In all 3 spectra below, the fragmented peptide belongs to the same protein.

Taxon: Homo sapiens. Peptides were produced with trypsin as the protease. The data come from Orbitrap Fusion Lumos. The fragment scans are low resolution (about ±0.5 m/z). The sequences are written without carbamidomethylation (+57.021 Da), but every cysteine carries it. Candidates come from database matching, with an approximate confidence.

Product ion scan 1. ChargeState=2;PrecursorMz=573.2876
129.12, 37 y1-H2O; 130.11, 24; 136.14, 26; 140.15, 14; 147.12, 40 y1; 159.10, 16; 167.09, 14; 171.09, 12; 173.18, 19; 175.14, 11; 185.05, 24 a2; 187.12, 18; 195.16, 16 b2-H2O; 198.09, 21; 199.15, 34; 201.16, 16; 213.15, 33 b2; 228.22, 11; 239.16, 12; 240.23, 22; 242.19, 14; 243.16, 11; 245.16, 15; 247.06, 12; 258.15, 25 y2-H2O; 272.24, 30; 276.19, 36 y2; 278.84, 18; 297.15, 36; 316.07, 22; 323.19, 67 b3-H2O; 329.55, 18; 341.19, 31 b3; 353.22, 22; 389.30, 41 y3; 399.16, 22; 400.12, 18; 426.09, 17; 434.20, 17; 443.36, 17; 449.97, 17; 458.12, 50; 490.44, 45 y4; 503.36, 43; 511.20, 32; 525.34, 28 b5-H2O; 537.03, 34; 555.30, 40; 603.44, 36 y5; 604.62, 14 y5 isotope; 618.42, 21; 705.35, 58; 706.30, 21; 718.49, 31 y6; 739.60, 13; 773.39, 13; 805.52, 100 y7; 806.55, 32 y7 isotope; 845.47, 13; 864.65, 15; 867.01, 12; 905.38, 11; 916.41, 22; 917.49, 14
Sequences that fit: {"[Gln->pyro-Glu]-QTQSDLTIEK": "confident"}

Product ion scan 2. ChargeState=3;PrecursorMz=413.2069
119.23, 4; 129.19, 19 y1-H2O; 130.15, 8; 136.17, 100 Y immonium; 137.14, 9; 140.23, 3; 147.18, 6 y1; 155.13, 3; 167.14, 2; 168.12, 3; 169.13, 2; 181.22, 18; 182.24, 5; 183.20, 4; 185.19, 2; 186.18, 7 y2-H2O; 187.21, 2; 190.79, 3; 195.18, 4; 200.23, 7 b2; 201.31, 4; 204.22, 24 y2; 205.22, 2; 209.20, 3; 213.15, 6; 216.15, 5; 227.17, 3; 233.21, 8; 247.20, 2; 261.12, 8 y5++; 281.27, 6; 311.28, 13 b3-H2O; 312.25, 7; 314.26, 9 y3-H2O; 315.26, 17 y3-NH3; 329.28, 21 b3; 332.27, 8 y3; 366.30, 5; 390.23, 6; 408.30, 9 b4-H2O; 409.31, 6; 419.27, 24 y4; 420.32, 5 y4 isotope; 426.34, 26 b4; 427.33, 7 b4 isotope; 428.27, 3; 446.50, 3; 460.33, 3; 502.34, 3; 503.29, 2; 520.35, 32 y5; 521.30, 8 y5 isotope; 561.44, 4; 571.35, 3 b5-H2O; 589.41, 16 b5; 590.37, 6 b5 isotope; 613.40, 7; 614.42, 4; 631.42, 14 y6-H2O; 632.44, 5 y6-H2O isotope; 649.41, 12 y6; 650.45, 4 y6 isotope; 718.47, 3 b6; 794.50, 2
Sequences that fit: {"KAEPYETSQGK": "confident"}

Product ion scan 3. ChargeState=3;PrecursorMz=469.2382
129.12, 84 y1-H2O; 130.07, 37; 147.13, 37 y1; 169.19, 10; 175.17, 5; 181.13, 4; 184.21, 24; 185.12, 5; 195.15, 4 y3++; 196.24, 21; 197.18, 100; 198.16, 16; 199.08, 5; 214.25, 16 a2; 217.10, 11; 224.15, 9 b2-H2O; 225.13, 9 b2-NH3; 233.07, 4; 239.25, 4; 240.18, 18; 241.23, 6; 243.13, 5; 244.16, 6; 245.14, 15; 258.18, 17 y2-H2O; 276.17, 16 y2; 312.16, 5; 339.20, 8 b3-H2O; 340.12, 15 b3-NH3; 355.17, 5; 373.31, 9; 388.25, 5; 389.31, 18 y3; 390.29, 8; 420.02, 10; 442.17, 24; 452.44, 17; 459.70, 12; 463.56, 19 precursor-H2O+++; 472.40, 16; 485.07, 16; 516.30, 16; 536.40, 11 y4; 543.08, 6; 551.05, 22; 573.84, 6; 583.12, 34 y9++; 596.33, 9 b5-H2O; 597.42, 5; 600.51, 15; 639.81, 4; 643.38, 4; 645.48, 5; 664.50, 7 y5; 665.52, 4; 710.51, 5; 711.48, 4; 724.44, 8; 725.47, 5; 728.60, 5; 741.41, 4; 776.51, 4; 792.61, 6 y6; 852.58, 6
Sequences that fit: {"QIDEQQKM[Oxidation]LEK": "confident"}

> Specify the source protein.
Serine/threonine-protein kinase tousled-like 2 (TLK2, Q86UE8).

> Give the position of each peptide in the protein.
KAEPYETSQGK (66-76), QTQSDLTIEK (207-216), QIDEQQKMLEK (248-258).

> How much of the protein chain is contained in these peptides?
Of 772 residues, they cover 32 (4%).